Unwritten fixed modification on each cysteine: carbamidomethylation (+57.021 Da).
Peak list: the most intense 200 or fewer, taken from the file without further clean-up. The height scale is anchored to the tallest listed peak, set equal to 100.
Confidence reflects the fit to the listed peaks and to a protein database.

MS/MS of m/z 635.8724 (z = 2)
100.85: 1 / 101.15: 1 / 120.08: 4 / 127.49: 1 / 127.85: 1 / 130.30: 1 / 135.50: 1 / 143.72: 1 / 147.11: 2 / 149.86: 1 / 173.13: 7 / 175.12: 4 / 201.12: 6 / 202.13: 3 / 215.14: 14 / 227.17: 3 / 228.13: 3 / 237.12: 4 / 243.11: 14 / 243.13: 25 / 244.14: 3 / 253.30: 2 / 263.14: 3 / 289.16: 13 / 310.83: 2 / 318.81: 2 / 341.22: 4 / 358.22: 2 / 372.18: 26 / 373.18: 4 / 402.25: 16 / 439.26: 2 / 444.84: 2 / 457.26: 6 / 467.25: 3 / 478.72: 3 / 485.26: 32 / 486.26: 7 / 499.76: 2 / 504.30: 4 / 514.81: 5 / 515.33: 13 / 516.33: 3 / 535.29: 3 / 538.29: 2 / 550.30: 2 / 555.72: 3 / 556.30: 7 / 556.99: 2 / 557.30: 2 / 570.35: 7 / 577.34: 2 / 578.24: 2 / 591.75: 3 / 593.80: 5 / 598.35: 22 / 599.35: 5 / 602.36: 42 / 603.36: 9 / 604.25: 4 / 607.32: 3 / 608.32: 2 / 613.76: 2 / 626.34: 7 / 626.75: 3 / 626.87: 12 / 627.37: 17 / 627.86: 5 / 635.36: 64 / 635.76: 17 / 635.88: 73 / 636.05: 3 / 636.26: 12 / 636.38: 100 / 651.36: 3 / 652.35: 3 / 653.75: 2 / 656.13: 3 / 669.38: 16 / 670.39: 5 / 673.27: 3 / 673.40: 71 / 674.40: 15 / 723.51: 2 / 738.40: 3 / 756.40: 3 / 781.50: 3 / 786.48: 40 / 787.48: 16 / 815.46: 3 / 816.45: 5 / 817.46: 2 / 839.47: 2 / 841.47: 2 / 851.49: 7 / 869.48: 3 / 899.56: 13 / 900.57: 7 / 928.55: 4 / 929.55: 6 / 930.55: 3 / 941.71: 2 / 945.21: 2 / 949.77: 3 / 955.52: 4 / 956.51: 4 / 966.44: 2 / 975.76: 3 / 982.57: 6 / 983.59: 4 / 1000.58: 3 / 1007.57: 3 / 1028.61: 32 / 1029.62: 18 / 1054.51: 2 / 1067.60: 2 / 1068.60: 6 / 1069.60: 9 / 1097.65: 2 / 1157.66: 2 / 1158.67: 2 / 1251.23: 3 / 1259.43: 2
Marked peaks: 175.12 (y1 +R) | 289.16 (y2 +N) | 402.25 (y3 +L) | 515.33 (y4 +L) | 602.36 (y5 +S) | 673.40 (y6 +A) | 786.48 (y7 +L) | 899.56 (y8 +L) | 1028.61 (y9 +E) | 514.81 (y9++) | 1157.66 (y10 +E) | 243.13 (b2 +IE) | 372.18 (b3 +E) | 485.26 (b4 +L) | 598.35 (b5 +L) | 669.38 (b6 +A) | 982.57 (b9 +SLL) | 467.25 (b4-H2O) | 651.36 (b6-H2O) | 738.40 (b7-H2O) | 851.49 (b8-H2O) | 215.14 (a2) | 457.26 (a4) | 570.35 (a5) | 626.87 (precursor-H2O++) | 173.13 (int. SL-CO) | 201.12 (int. SL) | 227.17 (int. LL) | 228.13 (int. LN) | 341.22 (int. LLN) | 244.14 (b2 iso1) | 373.18 (b3 iso1) | 486.26 (b4 iso1) | 516.33 (y4 iso1) | 599.35 (b5 iso1) | 603.36 (y5 iso1) | 627.37 (precursor-H2O++ iso1) | 670.39 (b6 iso1) | 674.40 (y6 iso1) | 787.48 (y7 iso1) | 900.57 (y8 iso1) | 1029.62 (y9 iso1) | 1158.67 (y10 iso1)
Putative IDs:
- IEELLASLLNR 99%
Modified residues: none; Theoretical neutral mass: 1269.7293 Da; Error: +0.8 ppm; Bond coverage: 10 of 10; Precursor neutral mass: 1269.730 Da

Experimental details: Experimental condition: run type: standard. Fragmentation = HCD. These are synthetic peptides, not a digest.